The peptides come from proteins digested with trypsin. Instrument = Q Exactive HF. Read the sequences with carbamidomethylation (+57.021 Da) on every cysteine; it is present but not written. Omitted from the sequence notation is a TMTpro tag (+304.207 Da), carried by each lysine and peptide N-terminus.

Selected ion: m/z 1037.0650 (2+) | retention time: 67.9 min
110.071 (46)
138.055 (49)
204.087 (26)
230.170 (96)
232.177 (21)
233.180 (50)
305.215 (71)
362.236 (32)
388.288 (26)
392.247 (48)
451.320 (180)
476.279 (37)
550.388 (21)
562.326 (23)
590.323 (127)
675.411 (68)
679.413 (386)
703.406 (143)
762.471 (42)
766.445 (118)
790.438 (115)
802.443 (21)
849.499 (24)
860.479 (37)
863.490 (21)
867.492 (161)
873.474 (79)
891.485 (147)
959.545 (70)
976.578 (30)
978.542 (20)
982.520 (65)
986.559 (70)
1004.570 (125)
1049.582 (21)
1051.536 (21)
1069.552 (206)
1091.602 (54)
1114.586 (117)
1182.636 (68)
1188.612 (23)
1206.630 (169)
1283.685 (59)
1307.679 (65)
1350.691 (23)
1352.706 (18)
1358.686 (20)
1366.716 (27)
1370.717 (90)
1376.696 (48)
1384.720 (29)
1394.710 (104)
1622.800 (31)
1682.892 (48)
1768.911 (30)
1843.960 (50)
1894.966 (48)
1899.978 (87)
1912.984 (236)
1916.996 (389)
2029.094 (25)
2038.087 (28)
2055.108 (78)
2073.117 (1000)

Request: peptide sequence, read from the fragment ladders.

The precursor, m/z 1037.0650 with charge state 2+, has neutral mass 2072.115 Da.

y ladder (C-terminus first), start = water + proton (19.018):
y1 451.320: +432.302 = K(+304.21)
y3 679.413: +228.093 = maybe D + L/I, or E + V, or M + P, or N + N; order not shown
y4 766.445: +87.032 = S
y5 867.492: +101.047 = T
y6 982.520: +115.028 = D
y7 1069.552: +87.032 = S
y8 1182.636: +113.084 = L/I
y9 1283.685: +101.049 = T
y10 1370.717: +87.032 = S
Last y ion to MH+: 702.41 = a gap, left open

b series (read from the N-terminus; start 1.007, a proton):
b1 362.236: +361.229 = G with the terminal +304.21
b2 476.279: +114.043 = N
b3 590.323: +114.044 = N
b4 703.406: +113.083 = L/I
b5 790.438: +87.032 = S
b6 891.485: +101.047 = T
b7 1004.570: +113.085 = L/I
b8 1091.602: +87.032 = S
b9 1206.630: +115.028 = D
b10 1307.679: +101.049 = T
b11 1394.710: +87.031 = S
b13 1622.800: +228.090 = maybe M + P, or N + N; order not shown
(MH+ - H2O) less the final b ion: 432.31 = K(+304.21)

Result: GNNLSTLSDTS(228.090 Da)K, incomplete where a mass is shown. Read L as L or I.

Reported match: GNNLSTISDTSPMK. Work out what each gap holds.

PM weighs 228.093, for the gap of 228.090.
The peptide's calculated mass is 2072.107 Da.

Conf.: 99%
Marked peaks: 305.215 cleaved tag, 362.236 b1, 451.320 y1, 476.279 b2, 562.326 a3, 590.323 b3, 675.411 a4, 679.413 y3, 703.406 b4, 766.445 y4, 790.438 b5, 863.490 a6, 867.492 y5, 873.474 b6-H2O, 891.485 b6, 976.578 a7, 982.520 y6, 986.559 b7-H2O, 1004.570 b7, 1051.536 y7-H2O, 1069.552 y7, 1091.602 b8, 1182.636 y8, 1188.612 b9-H2O, 1206.630 b9, 1283.685 y9, 1307.679 b10, 1352.706 y10-H2O, 1366.716 a11, 1370.717 y10, 1376.696 b11-H2O, 1394.710 b11, 1622.800 b13, 2073.117 p